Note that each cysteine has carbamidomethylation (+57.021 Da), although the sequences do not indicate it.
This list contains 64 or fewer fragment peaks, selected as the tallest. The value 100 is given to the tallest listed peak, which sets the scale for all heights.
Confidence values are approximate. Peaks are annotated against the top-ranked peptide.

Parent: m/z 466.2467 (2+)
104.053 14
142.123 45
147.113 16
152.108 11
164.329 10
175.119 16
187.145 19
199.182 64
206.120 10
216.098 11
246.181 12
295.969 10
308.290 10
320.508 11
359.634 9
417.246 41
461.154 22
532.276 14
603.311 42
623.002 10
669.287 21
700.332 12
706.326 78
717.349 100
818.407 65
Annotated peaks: y1 +R 175.119, y3 +LE 417.246, y4 +D 532.276, y5 +A 603.311, y6 +N 717.349, y7 +T 818.407, y6-NH3 700.332, a2 187.145, int TN 216.098
Candidates, best first:
- LTNADLER - 99%
PTMs: none | Formula: C38H66N12O15 | Monoisotopic mass: 930.4771 Da | Share of listed intensity explained: 48% | Neutral mass: 930.479 Da

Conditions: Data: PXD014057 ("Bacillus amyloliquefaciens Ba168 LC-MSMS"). The sample was prepared from Bacillus amyloliquefaciens. Experimental condition: strain: Ba168 (CGMCC 6462); material: culture supernatant proteins; medium: inorganic nitrogen medium (glucose, ammonium sulfate); time: 72 h; extract: ammonium sulfate precipitate, tryptic digest. The proteins had been digested by trypsin. MS instrument: Q Exactive.